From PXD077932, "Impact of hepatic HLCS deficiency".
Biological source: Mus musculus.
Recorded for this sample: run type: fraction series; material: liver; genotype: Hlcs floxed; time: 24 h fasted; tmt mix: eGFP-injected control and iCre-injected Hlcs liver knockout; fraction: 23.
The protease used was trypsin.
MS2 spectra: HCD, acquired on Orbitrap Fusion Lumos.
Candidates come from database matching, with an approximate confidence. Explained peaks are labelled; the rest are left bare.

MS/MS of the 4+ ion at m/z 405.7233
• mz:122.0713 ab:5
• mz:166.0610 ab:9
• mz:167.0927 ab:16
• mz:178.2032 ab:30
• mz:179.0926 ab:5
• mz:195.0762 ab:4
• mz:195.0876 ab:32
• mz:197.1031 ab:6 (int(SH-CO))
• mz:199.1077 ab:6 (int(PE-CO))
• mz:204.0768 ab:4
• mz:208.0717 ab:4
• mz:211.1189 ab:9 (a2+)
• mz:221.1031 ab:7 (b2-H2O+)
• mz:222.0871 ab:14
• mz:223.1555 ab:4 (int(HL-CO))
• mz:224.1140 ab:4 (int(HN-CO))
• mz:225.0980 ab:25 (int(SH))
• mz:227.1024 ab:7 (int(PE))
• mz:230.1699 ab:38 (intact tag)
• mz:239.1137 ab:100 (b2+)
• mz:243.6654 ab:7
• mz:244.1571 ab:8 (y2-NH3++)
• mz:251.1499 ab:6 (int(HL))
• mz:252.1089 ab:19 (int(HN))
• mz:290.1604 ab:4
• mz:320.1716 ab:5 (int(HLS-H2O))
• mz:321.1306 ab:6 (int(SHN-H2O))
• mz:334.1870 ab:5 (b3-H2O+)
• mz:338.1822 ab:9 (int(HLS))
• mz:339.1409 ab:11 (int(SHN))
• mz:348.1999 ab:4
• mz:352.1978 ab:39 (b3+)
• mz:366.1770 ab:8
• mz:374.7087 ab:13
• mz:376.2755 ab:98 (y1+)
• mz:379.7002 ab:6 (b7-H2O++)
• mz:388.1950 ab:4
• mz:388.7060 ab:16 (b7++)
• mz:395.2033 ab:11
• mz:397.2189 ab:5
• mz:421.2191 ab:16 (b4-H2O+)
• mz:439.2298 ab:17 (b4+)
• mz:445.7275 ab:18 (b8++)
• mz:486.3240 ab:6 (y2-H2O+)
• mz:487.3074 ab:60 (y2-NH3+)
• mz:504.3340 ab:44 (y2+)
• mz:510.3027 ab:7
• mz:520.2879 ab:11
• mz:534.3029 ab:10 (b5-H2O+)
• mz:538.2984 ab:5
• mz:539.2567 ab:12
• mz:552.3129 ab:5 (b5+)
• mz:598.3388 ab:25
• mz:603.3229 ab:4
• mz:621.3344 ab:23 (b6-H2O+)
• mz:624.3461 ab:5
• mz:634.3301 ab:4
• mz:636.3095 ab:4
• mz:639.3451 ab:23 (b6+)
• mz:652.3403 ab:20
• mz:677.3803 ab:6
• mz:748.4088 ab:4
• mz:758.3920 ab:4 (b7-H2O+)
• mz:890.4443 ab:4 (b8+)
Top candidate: THLSLSHNPEQK[TMT6plex] (prob. 99%)
Calculated mass: 1618.8630 Da; Precursor error: +0.7 ppm; Explained intensity: 70%; Bonds covered: 9 of 11; Protein's organism: Mus musculus